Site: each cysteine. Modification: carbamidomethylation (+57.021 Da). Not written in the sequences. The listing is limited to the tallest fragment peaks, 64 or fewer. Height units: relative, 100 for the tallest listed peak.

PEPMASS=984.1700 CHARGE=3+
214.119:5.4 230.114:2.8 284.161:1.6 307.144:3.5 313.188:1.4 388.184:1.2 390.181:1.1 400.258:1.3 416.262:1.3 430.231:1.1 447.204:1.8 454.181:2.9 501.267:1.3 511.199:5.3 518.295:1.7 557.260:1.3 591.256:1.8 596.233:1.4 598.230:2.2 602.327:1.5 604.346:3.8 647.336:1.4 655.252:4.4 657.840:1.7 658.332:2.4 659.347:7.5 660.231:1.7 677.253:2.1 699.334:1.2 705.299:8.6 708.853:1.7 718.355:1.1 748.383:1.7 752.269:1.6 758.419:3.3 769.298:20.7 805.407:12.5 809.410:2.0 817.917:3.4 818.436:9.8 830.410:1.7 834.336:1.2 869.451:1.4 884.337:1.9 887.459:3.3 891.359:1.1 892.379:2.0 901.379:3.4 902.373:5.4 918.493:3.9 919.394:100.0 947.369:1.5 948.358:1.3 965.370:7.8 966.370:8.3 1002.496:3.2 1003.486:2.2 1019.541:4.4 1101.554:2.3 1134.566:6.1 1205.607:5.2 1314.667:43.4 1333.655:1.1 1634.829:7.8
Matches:
1. ERTIIVSMWAKISTQADTIGTETLER as its M+1 isotope - 90%
Chemical formula: C127H213N35O43S
Calculated monoisotopic mass: 2948.5277 Da
Explained intensity: 18%
Protein: Hemoglobin subunit zeta (HBZ, P02008)
Location: 7-32
Observed mass: 2949.488 Da (M+1 peak)
Order not fixed by the main ion series: E1-K11, I12-S13, T23-R26
Explained peaks: 388.18 internal STQA; 400.26 internal AKIS; 430.23 internal ISTQ; 501.27 y4-NH3; 518.30 y4; 647.34 y5; 658.33 y12-H2O(2+); 708.85 y13-H2O(2+); 748.38 y6; 758.42 b13(2+); 805.41 y7; 809.41 y15-NH3(2+); 817.92 y15(2+); 918.49 y8; 1019.54 y9; 1134.57 y10; 1205.61 y11; 1333.66 y12; 1634.83 y15

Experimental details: The material is from Homo sapiens. Experimental condition: material: cord blood-derived erythroid cells; fraction: SCX fraction 1; method: Q Exactive, label-free. How were the ions fragmented? By HCD.